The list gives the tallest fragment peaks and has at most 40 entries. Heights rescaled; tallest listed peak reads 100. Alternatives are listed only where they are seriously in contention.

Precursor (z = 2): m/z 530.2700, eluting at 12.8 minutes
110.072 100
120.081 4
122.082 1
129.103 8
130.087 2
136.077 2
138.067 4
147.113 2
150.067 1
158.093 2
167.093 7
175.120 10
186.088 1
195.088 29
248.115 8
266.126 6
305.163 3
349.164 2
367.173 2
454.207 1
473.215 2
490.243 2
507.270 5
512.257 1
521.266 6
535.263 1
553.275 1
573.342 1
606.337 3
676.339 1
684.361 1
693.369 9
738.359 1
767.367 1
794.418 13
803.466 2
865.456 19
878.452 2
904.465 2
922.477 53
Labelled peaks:
- 175.120: y1+ +R
- 507.270: y4+ +GQF
- 606.337: y5+ +V
- 693.369: y6+ +S
- 794.418: y7+ +T
- 865.456: y8+ +A
- 922.477: y9+ +G
- 195.088: b2+ +HG
- 266.126: b3+ +A
- 367.173: b4+ +T
- 454.207: b5+ +S
- 553.275: b6+ +V
- 738.359: b8+ +GQ
- 158.093: y1-NH3+
- 305.163: y2-NH3+
- 490.243: y4-NH3+
- 676.339: y6-NH3+
- 904.465: y9-H2O+
- 248.115: b3-H2O+
- 349.164: b4-H2O+
- 535.263: b6-H2O+
- 167.093: a2+
- 521.266: prec-H2O++
- 186.088: int(GQ)
- 110.072: H immonium
- 120.081: F immonium
Interpretation: HGATSVGQFR
How sure: 99%
Runners-up: none close
Calculated mass: 1058.5257 Da | Explained intensity: 91% | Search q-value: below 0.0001 | Observed mass: 1058.525 Da | Order taken from the database: G7-Q8

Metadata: Enzyme used for proteolysis: trypsin. Peptides were fragmented with HCD.